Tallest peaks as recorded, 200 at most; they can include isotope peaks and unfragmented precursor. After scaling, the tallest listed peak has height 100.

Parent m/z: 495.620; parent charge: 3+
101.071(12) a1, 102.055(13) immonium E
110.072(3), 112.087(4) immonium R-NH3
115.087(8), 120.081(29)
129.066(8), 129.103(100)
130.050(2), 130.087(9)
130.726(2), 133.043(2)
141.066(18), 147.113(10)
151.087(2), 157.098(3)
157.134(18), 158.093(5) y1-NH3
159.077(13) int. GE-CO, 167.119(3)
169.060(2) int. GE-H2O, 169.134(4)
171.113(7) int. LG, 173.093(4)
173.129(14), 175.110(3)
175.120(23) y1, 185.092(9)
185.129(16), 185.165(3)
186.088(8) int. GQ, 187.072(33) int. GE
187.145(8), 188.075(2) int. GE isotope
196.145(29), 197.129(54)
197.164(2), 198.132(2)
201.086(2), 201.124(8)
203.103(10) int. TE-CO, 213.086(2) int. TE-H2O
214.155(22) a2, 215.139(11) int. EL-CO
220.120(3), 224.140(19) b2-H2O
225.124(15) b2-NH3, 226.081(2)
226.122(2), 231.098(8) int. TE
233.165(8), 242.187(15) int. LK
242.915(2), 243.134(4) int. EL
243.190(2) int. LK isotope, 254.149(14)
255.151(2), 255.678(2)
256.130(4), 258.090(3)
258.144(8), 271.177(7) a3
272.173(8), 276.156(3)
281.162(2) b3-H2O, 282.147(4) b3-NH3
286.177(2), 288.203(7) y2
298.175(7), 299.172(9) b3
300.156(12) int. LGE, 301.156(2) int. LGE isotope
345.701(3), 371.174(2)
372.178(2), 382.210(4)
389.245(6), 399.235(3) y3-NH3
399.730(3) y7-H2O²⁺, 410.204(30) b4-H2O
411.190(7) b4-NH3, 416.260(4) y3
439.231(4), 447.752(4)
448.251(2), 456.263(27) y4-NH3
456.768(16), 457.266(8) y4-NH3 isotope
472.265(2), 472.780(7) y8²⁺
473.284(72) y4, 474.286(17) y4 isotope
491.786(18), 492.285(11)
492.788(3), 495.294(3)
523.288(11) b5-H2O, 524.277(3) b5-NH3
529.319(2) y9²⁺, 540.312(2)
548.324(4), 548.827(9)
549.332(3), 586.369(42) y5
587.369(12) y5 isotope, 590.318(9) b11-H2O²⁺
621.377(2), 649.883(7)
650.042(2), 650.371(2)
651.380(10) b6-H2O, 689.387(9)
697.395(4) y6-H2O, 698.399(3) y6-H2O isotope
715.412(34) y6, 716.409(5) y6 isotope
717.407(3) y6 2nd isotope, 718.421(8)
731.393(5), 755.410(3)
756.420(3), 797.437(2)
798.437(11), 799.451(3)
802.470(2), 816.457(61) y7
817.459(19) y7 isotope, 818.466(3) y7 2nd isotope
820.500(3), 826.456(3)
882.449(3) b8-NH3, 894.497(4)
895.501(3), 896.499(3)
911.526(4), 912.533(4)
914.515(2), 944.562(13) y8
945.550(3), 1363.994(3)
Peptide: QLGELKTELGQLR
P(correct): 0.99
Chemical formula: C64H113N19O21; Calculated mass: 1483.8358 Da; Share of listed intensity explained: 52%; Cleavages seen: 10 of 12; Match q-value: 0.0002; Taxon: Neurospora crassa; Neutral mass: 1483.838 Da

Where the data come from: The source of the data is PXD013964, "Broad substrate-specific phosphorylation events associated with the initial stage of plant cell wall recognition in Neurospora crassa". The sample comes from Neurospora crassa. Conditions of this sample: strain: FGSC 2489; genotype: wild type; medium: Vogel's salts, pre-grown on 2% sucrose; treatment: D-galacturonic acid + L-rhamnose; dose: 1 mM each; time: 2 minute. Digestion was done with trypsin. The spectra were recorded on Q Exactive.